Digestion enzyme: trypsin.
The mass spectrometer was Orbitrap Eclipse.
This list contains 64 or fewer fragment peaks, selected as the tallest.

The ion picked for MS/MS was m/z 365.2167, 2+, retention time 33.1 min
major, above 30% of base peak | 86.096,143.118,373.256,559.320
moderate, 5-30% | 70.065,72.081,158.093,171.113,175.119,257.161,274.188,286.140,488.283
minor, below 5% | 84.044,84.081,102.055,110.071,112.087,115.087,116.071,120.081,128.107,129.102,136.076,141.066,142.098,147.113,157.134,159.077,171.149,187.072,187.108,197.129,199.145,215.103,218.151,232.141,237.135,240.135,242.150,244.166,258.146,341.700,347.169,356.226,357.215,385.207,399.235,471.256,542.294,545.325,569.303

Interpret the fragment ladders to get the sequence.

The precursor has m/z 365.2167 and charge 2+, which gives a neutral mass of 728.419 Da.

y series (read from the C-terminus; start 19.018, water plus a proton):
y1 175.119: +156.101 = R
y2 274.188: +99.069 = V
y3 373.256: +99.068 = V
y4 488.283: +115.027 = D
y5 559.320: +71.037 = A
Interval from the last y ion to the full peptide (MH+): 170.11 = a gap consistent with A + V, or G + L/I

b ladder, starting at 1.007 for a proton, read from the N-terminus:
b2 171.113: +170.106 = a gap consistent with A + V, or G + L/I
b3 242.150: +71.037 = A

From these steps alone: (170.106 Da)ADVVR.

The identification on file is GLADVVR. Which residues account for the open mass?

170.106 = GL (calculated 170.106)
Total: 728.418 Da calculated, 728.419 Da from the precursor.

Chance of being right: 98%
Matched peaks: 72.081: V immonium | 86.096: L/I immonium | 112.087: R-NH3 immonium | 143.118: a2 | 158.093: y1-NH3 | 159.077: internal-AD-CO | 171.113: b2 | 171.149: internal-VV-CO | 175.119: y1 | 187.072: internal-AD | 187.108: internal-DV-CO | 199.145: internal-VV | 215.103: internal-DV | 242.150: b3 | 257.161: y2-NH3 | 274.188: y2 | 286.140: internal-ADV | 356.226: y3-NH3 | 373.256: y3 | 385.207: internal-ADVV | 471.256: y4-NH3 | 488.283: y4 | 542.294: y5-NH3 | 559.320: y5